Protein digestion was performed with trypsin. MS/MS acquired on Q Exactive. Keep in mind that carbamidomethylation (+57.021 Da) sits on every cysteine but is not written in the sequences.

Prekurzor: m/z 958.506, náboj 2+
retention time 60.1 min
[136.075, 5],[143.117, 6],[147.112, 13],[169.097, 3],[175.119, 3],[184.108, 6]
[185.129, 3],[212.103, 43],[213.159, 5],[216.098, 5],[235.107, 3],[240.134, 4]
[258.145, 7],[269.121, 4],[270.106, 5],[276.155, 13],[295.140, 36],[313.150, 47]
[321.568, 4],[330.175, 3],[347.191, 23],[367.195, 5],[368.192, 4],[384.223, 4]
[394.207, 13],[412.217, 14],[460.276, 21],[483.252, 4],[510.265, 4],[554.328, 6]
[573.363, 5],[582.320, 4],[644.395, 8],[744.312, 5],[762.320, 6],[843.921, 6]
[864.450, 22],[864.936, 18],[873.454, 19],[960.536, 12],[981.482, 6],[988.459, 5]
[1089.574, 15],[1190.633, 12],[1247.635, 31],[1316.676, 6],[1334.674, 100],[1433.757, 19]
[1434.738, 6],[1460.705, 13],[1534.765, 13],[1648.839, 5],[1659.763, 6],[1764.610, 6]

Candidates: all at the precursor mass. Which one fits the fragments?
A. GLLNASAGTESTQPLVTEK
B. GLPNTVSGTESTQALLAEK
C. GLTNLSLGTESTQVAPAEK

B, peptide GLPNTVSGTESTQALLAEK. Matched b and y ions stand at 3 for A, 16 for B and 4 for C.

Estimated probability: 99%
Peak labels: 143.117 -> a2, 147.112 -> y1, 184.108 -> internal PN-28, 185.129 -> internal AL, 212.103 -> internal PN, 216.098 -> internal NT, 258.145 -> y2-18, 276.155 -> y2, 295.140 -> internal PNT-18, 313.150 -> internal PNT, 347.191 -> y3, 412.217 -> internal PNTV, 460.276 -> y4, 483.252 -> b5, 554.328 -> a6, 573.363 -> y5, 582.320 -> b6, 644.395 -> y6, 864.450 -> y17-18(2+), 864.936 -> y17-17(2+), 873.454 -> y17(2+), 960.536 -> y9, 1089.574 -> y10, 1190.633 -> y11, 1247.635 -> y12, 1316.676 -> y13-18, 1334.674 -> y13, 1433.757 -> y14, 1648.839 -> y16